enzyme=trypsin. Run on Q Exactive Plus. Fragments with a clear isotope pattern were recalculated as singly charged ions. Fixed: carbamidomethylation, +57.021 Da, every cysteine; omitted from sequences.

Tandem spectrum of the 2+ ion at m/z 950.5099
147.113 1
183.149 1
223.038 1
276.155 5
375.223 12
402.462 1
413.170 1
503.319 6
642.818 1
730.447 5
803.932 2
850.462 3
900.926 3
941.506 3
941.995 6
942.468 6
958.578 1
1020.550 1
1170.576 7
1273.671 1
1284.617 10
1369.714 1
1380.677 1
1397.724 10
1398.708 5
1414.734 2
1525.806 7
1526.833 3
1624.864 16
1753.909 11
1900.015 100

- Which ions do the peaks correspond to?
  {"147.113": "y(1) +K", "276.155": "y(2) +E", "375.223": "y(3) +V", "503.319": "y(4) +K", "730.447": "y(6) +NI", "850.462": "y(15)(2+)", "942.468": "b(9)", "1170.576": "b(11) +LD", "1284.617": "b(12) +N", "642.818": "b(12)(2+)", "1525.806": "b(14) +IK", "1624.864": "b(15) +V", "1753.909": "b(16) +E", "1380.677": "b(13)-NH3", "803.932": "b(15)-H2O(2+)", "941.506": "prec-H2O(2+)", "941.995": "prec-NH3(2+)", "1900.015": "prec"}

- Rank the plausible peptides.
  1) AENGSLRVDLDNIKVEK 0.99

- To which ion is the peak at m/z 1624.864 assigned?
  What appears at m/z 1624.864 is b(15), namely the first 15 residues (AENGSLRVDLDNIKV), charge 1+.